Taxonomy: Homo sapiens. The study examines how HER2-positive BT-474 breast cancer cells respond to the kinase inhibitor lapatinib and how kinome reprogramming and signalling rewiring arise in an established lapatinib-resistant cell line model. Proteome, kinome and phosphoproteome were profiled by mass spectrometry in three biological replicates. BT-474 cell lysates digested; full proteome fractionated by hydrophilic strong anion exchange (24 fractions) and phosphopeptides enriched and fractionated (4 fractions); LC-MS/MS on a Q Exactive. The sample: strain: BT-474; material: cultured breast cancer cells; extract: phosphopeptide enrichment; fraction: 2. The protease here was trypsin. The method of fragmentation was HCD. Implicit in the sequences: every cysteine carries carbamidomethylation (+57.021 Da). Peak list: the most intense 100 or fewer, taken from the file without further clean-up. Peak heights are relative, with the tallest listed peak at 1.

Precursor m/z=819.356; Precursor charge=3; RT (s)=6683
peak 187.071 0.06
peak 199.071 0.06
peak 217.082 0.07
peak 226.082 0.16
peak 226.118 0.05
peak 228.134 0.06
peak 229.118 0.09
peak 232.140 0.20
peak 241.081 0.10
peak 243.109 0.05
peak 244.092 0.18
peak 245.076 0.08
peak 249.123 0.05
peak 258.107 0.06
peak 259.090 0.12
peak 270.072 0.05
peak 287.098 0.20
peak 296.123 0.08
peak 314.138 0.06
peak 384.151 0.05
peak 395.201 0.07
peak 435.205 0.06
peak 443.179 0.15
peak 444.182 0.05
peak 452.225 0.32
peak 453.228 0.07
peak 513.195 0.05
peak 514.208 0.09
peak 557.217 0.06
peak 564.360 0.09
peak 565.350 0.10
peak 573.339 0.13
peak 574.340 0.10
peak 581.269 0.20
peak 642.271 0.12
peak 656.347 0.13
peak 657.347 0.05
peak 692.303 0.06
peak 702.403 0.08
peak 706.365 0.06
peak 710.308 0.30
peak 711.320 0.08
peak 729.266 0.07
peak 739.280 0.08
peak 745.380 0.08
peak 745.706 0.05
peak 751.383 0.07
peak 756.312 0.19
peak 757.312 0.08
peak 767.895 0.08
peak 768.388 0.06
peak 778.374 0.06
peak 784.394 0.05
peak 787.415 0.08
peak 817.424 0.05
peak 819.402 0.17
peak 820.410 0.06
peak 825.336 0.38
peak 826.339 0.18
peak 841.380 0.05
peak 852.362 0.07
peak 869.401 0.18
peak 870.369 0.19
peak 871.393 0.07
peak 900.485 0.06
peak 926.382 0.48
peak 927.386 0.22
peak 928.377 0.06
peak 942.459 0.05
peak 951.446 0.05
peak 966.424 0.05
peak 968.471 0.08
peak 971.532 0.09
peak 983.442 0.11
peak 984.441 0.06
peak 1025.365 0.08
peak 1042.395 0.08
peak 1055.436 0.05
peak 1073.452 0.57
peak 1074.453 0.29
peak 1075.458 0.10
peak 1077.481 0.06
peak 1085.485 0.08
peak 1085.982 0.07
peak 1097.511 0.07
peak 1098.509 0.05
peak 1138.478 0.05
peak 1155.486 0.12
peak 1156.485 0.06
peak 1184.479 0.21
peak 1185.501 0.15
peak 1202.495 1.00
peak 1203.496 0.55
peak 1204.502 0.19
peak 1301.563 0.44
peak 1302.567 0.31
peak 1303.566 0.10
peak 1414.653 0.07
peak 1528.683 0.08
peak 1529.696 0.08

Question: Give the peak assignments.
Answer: 232.14 = y2, 395.20 = y3, 452.23 = y4, 581.27 = y5, 710.31 = y6, 825.34 = y7, 926.38 = y8, 1073.45 = y9, 1202.50 = y10, 1301.56 = y11, 1414.65 = y12, 1528.68 = y13, 1085.49 = y19^2, 287.10 = b2, 384.15 = b3, 729.27 = b6, 928.38 = b8, 1042.40 = b9, 1155.49 = b10, 435.21 = y4-NH3, 692.30 = y6-H2O, 1055.44 = y9-H2O, 1184.48 = y10-H2O, 642.27 = y11-H2O^2, 270.07 = b2-NH3, 1025.37 = b9-NH3, 1138.48 = b10-NH3, 187.07 = internal EG, 199.07 = internal SE-H2O, 217.08 = internal SE, 228.13 = internal NL, 229.12 = internal VE, 241.08 = internal EE-H2O, 243.11 = internal QN, 245.08 = internal DE, 249.12 = internal FT, 259.09 = internal EE, 443.18 = internal PSEE, 444.18 = internal PSEE iso1, 453.23 = y4 iso1, 826.34 = y7 iso1, 927.39 = y8 iso1, 1074.45 = y9 iso1, 1075.46 = y9 iso2, 1085.98 = y19^2 iso1, 1156.49 = b10 iso1, 1203.50 = y10 iso1, 1204.50 = y10 iso2, 1302.57 = y11 iso1, 1303.57 = y11 iso2, 1529.70 = y13 iso1

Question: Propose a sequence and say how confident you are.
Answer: [+43.0058]-ENPSEEAQNLVEFTDEEGYGR
Probability: 0.99
Close rivals: nothing close

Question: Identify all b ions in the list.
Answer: b2, b3, b6, b8, b9 and b10.

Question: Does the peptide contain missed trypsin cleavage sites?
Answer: No missed sites.